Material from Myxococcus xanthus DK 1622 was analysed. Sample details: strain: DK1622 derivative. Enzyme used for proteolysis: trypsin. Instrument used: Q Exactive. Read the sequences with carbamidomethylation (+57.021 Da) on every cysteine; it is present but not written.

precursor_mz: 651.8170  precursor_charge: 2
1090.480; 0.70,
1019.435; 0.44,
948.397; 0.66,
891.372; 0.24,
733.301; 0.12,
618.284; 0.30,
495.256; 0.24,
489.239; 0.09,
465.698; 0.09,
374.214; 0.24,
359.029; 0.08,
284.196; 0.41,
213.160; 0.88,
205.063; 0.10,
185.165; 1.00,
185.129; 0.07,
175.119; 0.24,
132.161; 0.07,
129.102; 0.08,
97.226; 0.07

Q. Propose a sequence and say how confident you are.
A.
- VLAAGGTDEDAQR (confident)

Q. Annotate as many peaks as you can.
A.
* 185.165 = a2
* 213.160 = b2
* 1090.480 = y11
* 948.397 = y9
* 1019.435 = y10
* 284.196 = b3
* 618.284 = y5
* 175.119 = y1
* 891.372 = y8
* 374.214 = y3
* 733.301 = y6
* 465.698 = y9-H2O 2+
* 489.239 = y4
* 185.129 = int LA

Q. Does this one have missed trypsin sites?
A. Zero missed sites.

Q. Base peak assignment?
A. The peak at m/z 185.165 is a2: the first 2 residues (VL), charge 1+, minus CO.

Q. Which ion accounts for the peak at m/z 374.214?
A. The m/z 374.214 peak is y3, meaning the last 3 residues (AQR), charge 1+.